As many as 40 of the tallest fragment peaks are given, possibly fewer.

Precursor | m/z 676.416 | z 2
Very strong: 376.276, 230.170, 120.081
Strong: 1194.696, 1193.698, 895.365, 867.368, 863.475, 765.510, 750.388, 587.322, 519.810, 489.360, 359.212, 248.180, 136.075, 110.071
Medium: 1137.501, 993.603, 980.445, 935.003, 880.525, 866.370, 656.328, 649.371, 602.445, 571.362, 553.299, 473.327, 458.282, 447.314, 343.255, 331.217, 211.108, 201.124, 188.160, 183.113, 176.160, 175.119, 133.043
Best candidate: (+229.16)-ELDYLIK(+229.16) 99%
Modifications: a TMT 6/10/11-plex tag on the N-terminus and a TMT 6/10/11-plex tag on K7
Matched intensity: 43%
Bond coverage: 6 of 6
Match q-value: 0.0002
Organism: Homo sapiens
Measured neutral mass: 1350.817 Da
Stretches of unproven order: none
Fragment ions: immonium Y at 136.08, cleaved tag at 230.17, a1 at 331.22, b1 at 359.21, y1 at 376.28, y2 at 489.36, b3 at 587.32, y3 at 602.45, b4 at 750.39, y4 at 765.51, b5 at 863.48, y5 at 880.53, y6 at 993.60

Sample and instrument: This sample is of Homo sapiens origin. Enzymatic digestion was performed using trypsin. The spectra come from Orbitrap Exploris 480, and fragmentation was by HCD.